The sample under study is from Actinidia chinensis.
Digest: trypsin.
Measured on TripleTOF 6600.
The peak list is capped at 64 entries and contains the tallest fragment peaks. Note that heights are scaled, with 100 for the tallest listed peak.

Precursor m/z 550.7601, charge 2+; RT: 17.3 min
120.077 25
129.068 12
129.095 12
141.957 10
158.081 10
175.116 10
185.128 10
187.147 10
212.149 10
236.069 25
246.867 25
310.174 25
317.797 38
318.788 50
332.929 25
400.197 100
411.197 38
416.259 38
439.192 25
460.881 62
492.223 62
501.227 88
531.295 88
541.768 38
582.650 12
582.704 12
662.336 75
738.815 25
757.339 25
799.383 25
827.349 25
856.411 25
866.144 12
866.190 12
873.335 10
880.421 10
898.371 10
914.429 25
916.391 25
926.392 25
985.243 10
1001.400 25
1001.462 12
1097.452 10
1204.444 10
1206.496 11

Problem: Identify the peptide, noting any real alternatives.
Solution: VSDHMDQIR
Probability correct: 99%
Alternatives: none close

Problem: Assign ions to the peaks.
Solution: y1 = 175.116, y6++ = 400.197, a4 = 411.197, y3 = 416.259, b4 = 439.192, y8-H2O++ = 492.223, y8++ = 501.227, y4 = 531.295, y5 = 662.336, y6 = 799.383, y7 = 914.429, b8 = 926.392, y8 = 1001.462

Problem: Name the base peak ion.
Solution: The peak at m/z 400.197 is assigned to y6++, which represents the last 6 residues (HMDQIR), charge 2+.

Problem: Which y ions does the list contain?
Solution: y1, y3, y4, y5, y6, y7 and y8.

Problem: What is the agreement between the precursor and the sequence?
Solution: The calculated m/z equals 550.7613; accordingly, the error equals -2.2 ppm.

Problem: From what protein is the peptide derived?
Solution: cysteine--tRNA ligase (CEY00_Acc31323, A0A2R6PB92), residues 119 to 127 (not unique: other genes encoding it, 1).